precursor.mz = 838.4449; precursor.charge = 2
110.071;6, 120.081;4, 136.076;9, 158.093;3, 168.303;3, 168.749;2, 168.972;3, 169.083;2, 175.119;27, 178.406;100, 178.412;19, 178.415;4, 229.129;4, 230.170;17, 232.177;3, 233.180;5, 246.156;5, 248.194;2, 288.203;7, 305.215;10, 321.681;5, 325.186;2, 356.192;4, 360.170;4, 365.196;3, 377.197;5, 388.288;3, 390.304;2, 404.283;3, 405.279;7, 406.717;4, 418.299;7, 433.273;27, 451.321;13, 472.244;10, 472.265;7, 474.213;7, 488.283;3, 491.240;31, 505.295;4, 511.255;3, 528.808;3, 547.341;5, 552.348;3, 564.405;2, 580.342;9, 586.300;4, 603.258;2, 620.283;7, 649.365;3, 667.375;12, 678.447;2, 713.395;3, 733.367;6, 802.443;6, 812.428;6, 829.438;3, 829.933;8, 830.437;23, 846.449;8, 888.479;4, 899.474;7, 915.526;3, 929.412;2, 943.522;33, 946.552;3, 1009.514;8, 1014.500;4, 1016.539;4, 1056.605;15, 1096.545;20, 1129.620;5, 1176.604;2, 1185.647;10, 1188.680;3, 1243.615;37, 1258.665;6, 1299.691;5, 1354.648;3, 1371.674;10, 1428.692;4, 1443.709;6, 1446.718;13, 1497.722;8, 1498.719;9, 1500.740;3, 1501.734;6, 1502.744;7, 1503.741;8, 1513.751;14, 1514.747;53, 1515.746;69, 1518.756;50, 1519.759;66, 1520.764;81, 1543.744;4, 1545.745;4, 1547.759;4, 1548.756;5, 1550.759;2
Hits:
  [TMTpro]-QFSYLIENMAR 99%
Intensity explained: 34% | Backbone bonds with an ion: 10 of 10 | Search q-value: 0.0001 | Protein match: Small ribosomal subunit protein uS2m (MRPS2, Q9Y399) | Species: Homo sapiens | Neutral mass: 1674.875 Da | Stretches of unproven order: none
Peak identities: 120.08 -> imm(F), 136.08 -> imm(Y), 158.09 -> y1-17, 175.12 -> y1, 229.13 -> y2-17, 246.16 -> y2, 305.22 -> intact tag, 360.17 -> y3-17, 377.20 -> y3, 405.28 -> a1, 433.27 -> b1, 474.21 -> y4-17, 491.24 -> y4, 511.26 -> int. FSYL, 552.35 -> a2, 580.34 -> b2, 603.26 -> y5-17, 620.28 -> y5, 649.37 -> b3-18, 667.38 -> b3, 733.37 -> y6, 802.44 -> a4, 812.43 -> b4-18, 829.44 -> precursor-18^2+, 829.93 -> precursor-17^2+, 830.44 -> b4, 846.45 -> y7, 915.53 -> a5, 943.52 -> b5, 1009.51 -> y8, 1056.61 -> b6, 1096.55 -> y9, 1185.65 -> b7, 1243.62 -> y10, 1299.69 -> b8

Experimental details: Biological source: Homo sapiens. Digestion: trypsin. The mass spectrometer used was Orbitrap Fusion Lumos, with HCD as the fragmentation method.